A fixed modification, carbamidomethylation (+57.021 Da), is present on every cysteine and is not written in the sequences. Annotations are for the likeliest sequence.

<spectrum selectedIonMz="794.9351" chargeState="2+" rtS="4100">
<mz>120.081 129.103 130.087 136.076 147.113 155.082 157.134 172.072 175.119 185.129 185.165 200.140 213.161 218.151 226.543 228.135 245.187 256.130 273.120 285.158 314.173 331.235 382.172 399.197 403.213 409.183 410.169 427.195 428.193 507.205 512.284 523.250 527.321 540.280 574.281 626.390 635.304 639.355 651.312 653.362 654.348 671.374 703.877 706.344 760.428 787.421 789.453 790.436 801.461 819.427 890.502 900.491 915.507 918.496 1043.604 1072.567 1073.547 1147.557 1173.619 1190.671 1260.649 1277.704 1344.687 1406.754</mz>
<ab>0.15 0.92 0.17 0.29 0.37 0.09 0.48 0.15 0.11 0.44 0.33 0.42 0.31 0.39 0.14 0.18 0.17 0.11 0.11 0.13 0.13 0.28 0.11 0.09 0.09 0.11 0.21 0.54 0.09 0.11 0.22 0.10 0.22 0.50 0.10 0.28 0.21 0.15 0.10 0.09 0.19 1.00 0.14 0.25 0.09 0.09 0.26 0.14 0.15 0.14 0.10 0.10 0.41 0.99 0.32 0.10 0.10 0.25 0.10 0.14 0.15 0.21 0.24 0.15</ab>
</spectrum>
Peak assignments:
136.076 immonium Y
185.165 a2
213.161 b2
245.187 y2
256.130 int(PGT)
273.120 int(TGN)
285.158 int(GNI)
427.195 int(PGTGN)
527.321 b5
540.280 int(PGTGNI)
626.390 b6
653.362 y7-H2O
654.348 y7-NH3
671.374 y7
789.453 b7
890.502 a8
900.491 b8-H2O
918.496 b8
1072.567 b10
1173.619 b11
1344.687 b13
Best hit: VLAKDVYEPGTGNIL
Reliability: firm
Lower-ranked matches: n/a
Theoretical neutral mass: 1587.8508 Da
Precursor error: +3.0 ppm
Matched intensity: 41%
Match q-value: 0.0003
Source protein: DNA-directed RNA polymerase subunit beta' (rpoC, H9UF08)
Observed mass: 1587.856 Da
Peptide ends: one end was not made by the enzyme

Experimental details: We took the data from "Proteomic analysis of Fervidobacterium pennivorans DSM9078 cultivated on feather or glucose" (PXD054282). Material from Fervidobacterium pennivorans DSM 9078 was analysed. Conditions of this sample: strain: DSM 9078; genome: CP003260. Proteins were cut into peptides with trypsin. Source instrument: Orbitrap Exploris 480.